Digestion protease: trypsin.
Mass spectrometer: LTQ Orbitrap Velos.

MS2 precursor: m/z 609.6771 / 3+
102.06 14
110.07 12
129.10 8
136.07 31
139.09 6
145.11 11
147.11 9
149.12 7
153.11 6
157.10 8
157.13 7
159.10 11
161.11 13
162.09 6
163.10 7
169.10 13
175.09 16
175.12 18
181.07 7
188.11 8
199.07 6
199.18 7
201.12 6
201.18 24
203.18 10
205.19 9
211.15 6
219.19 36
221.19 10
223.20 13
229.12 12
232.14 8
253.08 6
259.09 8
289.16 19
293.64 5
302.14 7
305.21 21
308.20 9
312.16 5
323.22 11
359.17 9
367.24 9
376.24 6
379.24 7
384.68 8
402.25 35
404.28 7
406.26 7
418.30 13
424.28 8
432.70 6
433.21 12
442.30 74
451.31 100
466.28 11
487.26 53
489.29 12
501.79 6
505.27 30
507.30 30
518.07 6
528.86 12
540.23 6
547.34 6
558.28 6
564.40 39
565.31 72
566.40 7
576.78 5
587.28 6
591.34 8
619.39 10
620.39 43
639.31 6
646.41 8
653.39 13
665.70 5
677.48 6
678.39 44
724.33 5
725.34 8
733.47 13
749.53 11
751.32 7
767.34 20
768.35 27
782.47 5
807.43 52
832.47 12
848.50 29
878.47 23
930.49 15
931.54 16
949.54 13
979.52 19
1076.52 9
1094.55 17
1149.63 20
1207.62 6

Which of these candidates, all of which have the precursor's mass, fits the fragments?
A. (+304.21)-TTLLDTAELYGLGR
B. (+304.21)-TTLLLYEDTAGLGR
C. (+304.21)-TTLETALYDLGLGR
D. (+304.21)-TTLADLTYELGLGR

Candidate A.

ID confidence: 99%
Ions assigned:
102.06  immonium E
136.07  immonium Y
175.12  y1
232.14  y2
302.14  TAE internal
305.21  cleaved tag
402.25  y4
406.26  b1
489.29  b2-H2O
507.30  b2
565.31  y5
620.39  b3
678.39  y6
733.47  b4
807.43  y7
848.50  b5
878.47  y8
931.54  b6-H2O
949.54  b6
979.52  y9
1076.52  y10-H2O
1094.55  y10
1149.63  b8
1207.62  y11